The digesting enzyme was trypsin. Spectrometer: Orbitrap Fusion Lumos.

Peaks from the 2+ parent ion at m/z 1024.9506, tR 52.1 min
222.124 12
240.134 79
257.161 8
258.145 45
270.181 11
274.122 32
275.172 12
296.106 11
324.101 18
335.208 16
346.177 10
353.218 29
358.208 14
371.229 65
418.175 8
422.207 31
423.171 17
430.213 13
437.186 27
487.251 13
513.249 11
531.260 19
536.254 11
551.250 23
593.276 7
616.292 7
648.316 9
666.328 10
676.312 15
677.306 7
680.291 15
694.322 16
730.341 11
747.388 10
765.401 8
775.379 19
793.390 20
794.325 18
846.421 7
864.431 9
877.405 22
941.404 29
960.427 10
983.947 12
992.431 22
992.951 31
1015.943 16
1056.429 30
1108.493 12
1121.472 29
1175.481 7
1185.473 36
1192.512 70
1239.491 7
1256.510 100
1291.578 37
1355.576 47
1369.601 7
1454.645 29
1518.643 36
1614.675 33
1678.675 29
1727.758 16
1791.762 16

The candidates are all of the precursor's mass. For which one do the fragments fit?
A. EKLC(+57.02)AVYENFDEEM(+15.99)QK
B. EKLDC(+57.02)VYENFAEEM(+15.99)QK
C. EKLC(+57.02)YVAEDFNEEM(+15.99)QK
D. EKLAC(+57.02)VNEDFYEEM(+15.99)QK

Option C: EKLC(+57.02)YVAEDFNEEM(+15.99)QK.

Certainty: almost certain, 99%
Peak labels:
1256.510	y10
240.134	b2-H2O
1192.512	y10-CH4SO
371.229	b3
1355.576	y11
258.145	b2
1291.578	y11-CH4SO
1518.643	y12
1185.473	y9
1614.675	y13-CH4SO
274.122	int LC(+57.02)
992.951	precursor-CH4SO 2+
422.207	y3
1056.429	y8
1121.472	y9-CH4SO
1678.675	y13
1454.645	y12-CH4SO
941.404	y7
353.218	b3-H2O
437.186	int LC(+57.02)Y
551.250	y4
992.431	y8-CH4SO
877.405	y7-CH4SO
793.390	b6
531.260	b4
775.379	b6-H2O
324.101	int C(+57.02)Y
423.171	int C(+57.02)YV
1727.758	y14-CH4SO
1791.762	y14
1015.943	precursor-H2O 2+
694.322	b5
680.291	y5
676.312	b5-H2O
358.208	y3-CH4SO
487.251	y4-CH4SO
275.172	y2
1108.493	b9
513.249	b4-H2O
536.254	int LC(+57.02)YV
296.106	int C(+57.02)Y-CO
730.341	y6-CH4SO
666.328	a5
960.427	y15 2+
864.431	b7
765.401	a6
257.161	y2-H2O
846.421	b7-H2O
1239.491	y10-NH3
1369.601	b11
616.292	y5-CH4SO